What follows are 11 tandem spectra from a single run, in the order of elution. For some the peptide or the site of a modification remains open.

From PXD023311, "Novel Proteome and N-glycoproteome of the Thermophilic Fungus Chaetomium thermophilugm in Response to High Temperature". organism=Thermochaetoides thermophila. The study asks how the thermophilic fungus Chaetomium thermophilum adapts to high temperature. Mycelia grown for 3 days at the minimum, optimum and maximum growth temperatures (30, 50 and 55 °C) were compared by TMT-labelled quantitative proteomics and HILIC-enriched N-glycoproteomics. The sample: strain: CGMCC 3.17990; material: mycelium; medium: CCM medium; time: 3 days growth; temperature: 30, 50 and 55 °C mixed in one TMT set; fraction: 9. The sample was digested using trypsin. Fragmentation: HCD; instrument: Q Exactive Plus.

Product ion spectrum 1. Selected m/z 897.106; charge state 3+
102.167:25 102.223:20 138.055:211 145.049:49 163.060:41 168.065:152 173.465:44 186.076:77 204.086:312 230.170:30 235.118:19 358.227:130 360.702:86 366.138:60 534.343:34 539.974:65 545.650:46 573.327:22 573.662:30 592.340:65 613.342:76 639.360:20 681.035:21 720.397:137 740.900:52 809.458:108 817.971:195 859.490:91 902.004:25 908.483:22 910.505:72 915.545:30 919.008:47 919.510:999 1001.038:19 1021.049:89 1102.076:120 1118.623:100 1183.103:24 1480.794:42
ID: [+229.1629]-QPHQPLGN[+1054.3700]GTK[+229.1629] (confidence 0.90)
Intensity explained: 77%; Backbone bonds with an ion: 4 of 10; From protein: Probable dipeptidyl-aminopeptidase B (CTHT_0021920, G0S3Y9)
Fragment ions: ox HexNAc fragment = 138.055, ox HexNAc-2H2O = 168.065, ox HexNAc-H2O = 186.076, ox HexNAc = 204.086, whole tag = 230.170, internal PH = 235.118, b1 = 358.227, b4++ = 360.702, ox HexHexNAc = 366.138, y3 = 534.343, Y0+++ = 545.650, b3 = 592.340, Y1+++ = 613.342, y10++ = 639.360, Y2+++ = 681.035, b4 = 720.397, Y0++ = 817.971, y7 = 915.545, Y1++ = 919.510, Y2++ = 1021.049, Y3++ = 1102.076, Y4++ = 1183.103

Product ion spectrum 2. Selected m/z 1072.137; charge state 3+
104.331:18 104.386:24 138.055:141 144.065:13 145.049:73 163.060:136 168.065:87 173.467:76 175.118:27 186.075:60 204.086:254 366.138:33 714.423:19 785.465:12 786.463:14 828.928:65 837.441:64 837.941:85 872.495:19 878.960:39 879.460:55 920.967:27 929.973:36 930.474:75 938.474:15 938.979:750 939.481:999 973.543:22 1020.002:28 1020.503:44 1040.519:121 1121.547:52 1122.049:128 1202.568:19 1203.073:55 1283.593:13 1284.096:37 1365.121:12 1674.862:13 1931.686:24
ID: [+229.1629]-NNN[+1540.5285]ETSAGANVVVR (confidence 0.90)
Intensity explained: 77%; Backbone bonds with an ion: 6 of 13; From protein: Disintegrin and metalloproteinase domain-containing protein B (CTHT_0004400, G0RZW0)
Fragment ions: ox HexNAc fragment = 138.055, ox HexNAc fragment = 144.065, ox HexNAc-2H2O = 168.065, y1 = 175.118, ox HexNAc-H2O = 186.075, ox HexNAc = 204.086, ox HexHexNAc = 366.138, y7 = 714.423, y8 = 785.465, Y0++ = 837.441, Y0++ 13C = 837.941, y9 = 872.495, Y1++ = 938.979, Y1++ 13C = 939.481, y10 = 973.543, Y2++ = 1040.519, Y3++ = 1121.547, Y3++ 13C = 1122.049, b10 = 1202.568, b11-H2O = 1283.593

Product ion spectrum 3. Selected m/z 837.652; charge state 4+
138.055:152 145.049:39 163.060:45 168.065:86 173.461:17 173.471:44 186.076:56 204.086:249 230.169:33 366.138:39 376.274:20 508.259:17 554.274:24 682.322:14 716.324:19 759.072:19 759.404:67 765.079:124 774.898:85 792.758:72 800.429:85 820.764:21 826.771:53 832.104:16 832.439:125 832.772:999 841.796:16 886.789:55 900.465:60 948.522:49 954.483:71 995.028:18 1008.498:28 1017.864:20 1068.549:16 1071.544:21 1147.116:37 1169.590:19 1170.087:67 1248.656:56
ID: [+229.1629]-YDSSASSTYK[+229.1629]PN[+1054.3700]GTK[+229.1629] (confidence 0.90)
Intensity explained: 70%; Backbone bonds with an ion: 4 of 14; From protein: Aspartic-type endopeptidase-like protein (CTHT_0016370, G0S288)
Fragment ions: ox HexNAc fragment = 138.055, ox HexNAc-2H2O = 168.065, ox HexNAc-H2O = 186.076, ox HexNAc = 204.086, whole tag = 230.169, ox HexHexNAc = 366.138, y1 = 376.274, b2 = 508.259, b4 = 682.322, Y0+++ = 765.079, b10++ = 774.898, Y1+++ = 832.772, Y2+++ = 900.465, Y3+++ = 954.483, Y4+++ = 1008.498, Y0++ = 1147.116, Y1++ = 1248.656

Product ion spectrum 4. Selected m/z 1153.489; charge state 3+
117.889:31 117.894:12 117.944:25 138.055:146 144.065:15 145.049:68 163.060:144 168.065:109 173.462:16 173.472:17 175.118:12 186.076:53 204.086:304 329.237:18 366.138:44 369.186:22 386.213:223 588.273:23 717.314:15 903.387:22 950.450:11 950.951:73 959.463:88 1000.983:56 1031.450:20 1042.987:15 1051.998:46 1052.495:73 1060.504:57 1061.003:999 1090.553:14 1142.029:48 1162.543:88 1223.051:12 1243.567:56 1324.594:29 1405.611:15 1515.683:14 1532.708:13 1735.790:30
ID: [+229.1629]-VNSN[+1540.5285]GSVQWESDPNR (confidence 0.90)
Intensity explained: 76%; Backbone bonds with an ion: 7 of 14; From protein: Glucoamylase (CTHT_0002240, G0RZA2)
Fragment ions: ox HexNAc fragment = 138.055, ox HexNAc fragment = 144.065, ox HexNAc-2H2O = 168.065, y1 = 175.118, ox HexNAc-H2O = 186.076, ox HexNAc = 204.086, b1 = 329.237, ox HexHexNAc = 366.138, y3-NH3 = 369.186, y3 = 386.213, y5 = 588.273, y6 = 717.314, y7 = 903.387, Y0++ = 959.463, y8 = 1031.450, Y1++ = 1061.003, Y2++ = 1162.543, Y3++ = 1243.567, Y4++ = 1324.594, Y5++ = 1405.611, b12-NH3 = 1515.683, b12 = 1532.708

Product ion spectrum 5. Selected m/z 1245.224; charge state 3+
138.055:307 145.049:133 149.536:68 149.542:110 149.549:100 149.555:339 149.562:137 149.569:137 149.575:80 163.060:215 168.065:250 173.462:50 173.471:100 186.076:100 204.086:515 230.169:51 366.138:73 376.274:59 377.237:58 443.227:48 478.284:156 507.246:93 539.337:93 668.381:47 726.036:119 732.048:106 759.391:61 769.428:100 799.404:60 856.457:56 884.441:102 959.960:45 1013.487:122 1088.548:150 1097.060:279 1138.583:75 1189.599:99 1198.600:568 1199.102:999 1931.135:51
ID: [+229.1629]-FTPGHDEPLN[+1540.5285]STEYK[+229.1629] (confidence 0.90)
Intensity explained: 63%; Backbone bonds with an ion: 8 of 14; From protein: alpha-1,3-glucan synthase (CTHT_0020670, G0S3E0)
Fragment ions: ox HexNAc fragment = 138.055, ox HexNAc-2H2O = 168.065, ox HexNAc-H2O = 186.076, ox HexNAc = 204.086, whole tag = 230.169, ox HexHexNAc = 366.138, y1 = 376.274, b1 = 377.237, b2 = 478.284, b7++ = 507.246, y2 = 539.337, y3 = 668.381, Y1+++ = 799.404, y5 = 856.457, b6 = 884.441, b7 = 1013.487, Y0++ = 1097.060, Y1++ = 1198.600, Y1++ 13C = 1199.102

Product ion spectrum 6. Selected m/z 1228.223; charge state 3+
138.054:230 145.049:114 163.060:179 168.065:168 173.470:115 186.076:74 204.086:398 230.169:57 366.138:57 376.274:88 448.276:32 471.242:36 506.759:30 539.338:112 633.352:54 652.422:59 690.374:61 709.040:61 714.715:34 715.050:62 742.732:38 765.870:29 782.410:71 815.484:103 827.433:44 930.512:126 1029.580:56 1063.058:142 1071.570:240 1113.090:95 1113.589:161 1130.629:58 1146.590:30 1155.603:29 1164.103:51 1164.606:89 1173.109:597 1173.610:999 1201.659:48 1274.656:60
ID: [+229.1629]-AFGGAGHN[+1540.5285]ATVDYLYK[+229.1629] (confidence 0.90)
Intensity explained: 81%; Backbone bonds with an ion: 12 of 15; From protein: Peptide hydrolase (CTHT_0000910, G0RYX4)
Fragment ions: ox HexNAc fragment = 138.054, ox HexNAc-2H2O = 168.065, ox HexNAc-H2O = 186.076, ox HexNAc = 204.086, whole tag = 230.169, ox HexHexNAc = 366.138, y1 = 376.274, b2 = 448.276, b8++ = 471.242, b9++ = 506.759, y2 = 539.338, b5 = 633.352, y3 = 652.422, b6 = 690.374, Y0+++ = 714.715, Y0+++ 13C = 715.050, y12-NH3++ = 782.410, y4 = 815.484, b7 = 827.433, y5 = 930.512, y6 = 1029.580, Y0++ = 1071.570, y7-NH3 = 1113.589, y7 = 1130.629, Y1++ = 1173.109, Y1++ 13C = 1173.610, y8 = 1201.659, Y2++ = 1274.656

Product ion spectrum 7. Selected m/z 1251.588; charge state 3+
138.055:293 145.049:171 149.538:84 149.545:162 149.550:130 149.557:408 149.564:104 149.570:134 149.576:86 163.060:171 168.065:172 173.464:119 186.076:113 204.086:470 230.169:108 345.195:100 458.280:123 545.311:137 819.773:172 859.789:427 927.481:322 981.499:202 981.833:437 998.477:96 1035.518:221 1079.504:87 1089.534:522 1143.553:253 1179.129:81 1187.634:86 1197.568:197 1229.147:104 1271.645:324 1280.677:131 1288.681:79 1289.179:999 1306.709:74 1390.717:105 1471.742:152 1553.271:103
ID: [+229.1629]-DLSPIWSQDTRPTN[+1378.4757]ASK[+229.1629] (confidence 0.90)
Intensity explained: 64%; Backbone bonds with an ion: 4 of 16; From protein: Tyrosinase copper-binding domain-containing protein (CTHT_0047000, G0S9S6)
Fragment ions: ox HexNAc fragment = 138.055, ox HexNAc-2H2O = 168.065, ox HexNAc-H2O = 186.076, ox HexNAc = 204.086, whole tag = 230.169, b1 = 345.195, b2 = 458.280, b3 = 545.311, Y1+++ = 859.789, Y2+++ = 927.481, Y3+++ = 981.499, Y3+++ 13C = 981.833, Y4+++ = 1035.518, Y5+++ = 1089.534, Y0++ = 1187.634, b9 = 1271.645, Y1++ = 1289.179, Y2++ = 1390.717, Y3++ = 1471.742

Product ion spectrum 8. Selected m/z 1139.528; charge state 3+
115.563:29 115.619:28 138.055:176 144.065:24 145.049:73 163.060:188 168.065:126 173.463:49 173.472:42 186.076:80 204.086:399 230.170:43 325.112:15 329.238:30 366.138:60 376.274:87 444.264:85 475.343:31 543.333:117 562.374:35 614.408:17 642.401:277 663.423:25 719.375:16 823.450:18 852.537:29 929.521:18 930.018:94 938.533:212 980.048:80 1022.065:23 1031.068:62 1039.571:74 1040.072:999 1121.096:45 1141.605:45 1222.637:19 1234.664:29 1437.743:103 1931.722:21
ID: [+229.1629]-VDVVPLSN[+1540.5285]C[+57.0215]TSVK[+229.1629] (confidence 0.90)
Intensity explained: 76%; Backbone bonds with an ion: 10 of 12; From protein: Serine-type endopeptidase-like protein (CTHT_0039850, G0S8P3)
Fragment ions: ox HexNAc fragment = 138.055, ox HexNAc fragment = 144.065, ox HexNAc-2H2O = 168.065, ox HexNAc-H2O = 186.076, ox HexNAc = 204.086, whole tag = 230.170, b1 = 329.238, ox HexHexNAc = 366.138, y1 = 376.274, b2 = 444.264, y2 = 475.343, b3 = 543.333, y3 = 562.374, a4 = 614.408, b4 = 642.401, y4 = 663.423, y5 = 823.450, b6 = 852.537, Y0++ = 938.533, Y1++ = 1040.072, Y2++ = 1141.605, Y3++ = 1222.637, y9 = 1234.664

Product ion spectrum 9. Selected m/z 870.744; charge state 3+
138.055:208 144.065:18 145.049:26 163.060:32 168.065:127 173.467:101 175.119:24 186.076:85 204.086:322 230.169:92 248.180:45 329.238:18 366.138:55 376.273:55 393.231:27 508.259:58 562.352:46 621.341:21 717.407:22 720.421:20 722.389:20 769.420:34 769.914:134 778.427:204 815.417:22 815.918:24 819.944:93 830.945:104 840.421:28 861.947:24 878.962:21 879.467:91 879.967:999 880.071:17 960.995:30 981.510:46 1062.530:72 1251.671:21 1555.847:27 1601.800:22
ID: [+229.1629]-YDITN[+1054.3700]GTWK[+229.1629] (confidence 0.90)
Intensity explained: 73%; Backbone bonds with an ion: 7 of 8; From protein: CBM1 domain-containing protein (CTHT_0040730, G0SA22)
Fragment ions: ox HexNAc fragment = 138.055, ox HexNAc fragment = 144.065, ox HexNAc-2H2O = 168.065, ox HexNAc-H2O = 186.076, ox HexNAc = 204.086, whole tag = 230.169, ox HexHexNAc = 366.138, y1 = 376.273, b1 = 393.231, b2 = 508.259, y2 = 562.352, b3 = 621.341, y4 = 720.421, b4 = 722.389, Y0++ = 778.427, Y1++ = 879.967, Y2++ = 981.510, Y3++ = 1062.530, Y0 = 1555.847

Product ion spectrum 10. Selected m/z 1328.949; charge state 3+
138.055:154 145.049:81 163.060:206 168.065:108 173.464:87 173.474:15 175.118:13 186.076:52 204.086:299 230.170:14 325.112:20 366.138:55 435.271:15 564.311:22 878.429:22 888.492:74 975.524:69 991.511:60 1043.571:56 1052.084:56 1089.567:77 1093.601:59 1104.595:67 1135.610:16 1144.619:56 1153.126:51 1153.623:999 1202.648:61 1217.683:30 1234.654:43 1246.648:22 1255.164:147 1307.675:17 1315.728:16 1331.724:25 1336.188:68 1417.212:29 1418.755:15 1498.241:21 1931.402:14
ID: [+229.1629]-NTTELILNSPNIEIFR, glycosylated (about 1882 Da of glycan, composition uncertain) (confidence 0.90)
Fragment ions: ox HexNAc fragment = 138.055, ox HexNAc-2H2O = 168.065, y1 = 175.118, ox HexNAc-H2O = 186.076, ox HexNAc = 204.086, whole tag = 230.170, ox HexHexNAc = 366.138, y3 = 435.271, y4 = 564.311, y7 = 888.492, y8 = 975.524, Y0++ = 1052.084, y9 = 1089.567, Y1++ = 1153.623, y10 = 1202.648, Y2++ = 1255.164, y11 = 1315.728, Y3++ = 1336.188, Y4++ = 1417.212, Y5++ = 1498.241

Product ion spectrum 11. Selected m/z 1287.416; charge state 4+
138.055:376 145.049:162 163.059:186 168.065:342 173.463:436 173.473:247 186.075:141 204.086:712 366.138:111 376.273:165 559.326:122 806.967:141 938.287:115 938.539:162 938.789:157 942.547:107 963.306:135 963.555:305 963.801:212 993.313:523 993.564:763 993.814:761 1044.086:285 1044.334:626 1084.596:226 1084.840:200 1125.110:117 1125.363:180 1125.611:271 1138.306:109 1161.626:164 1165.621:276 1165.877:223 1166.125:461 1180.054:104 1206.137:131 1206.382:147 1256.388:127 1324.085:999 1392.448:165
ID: no peptide assigned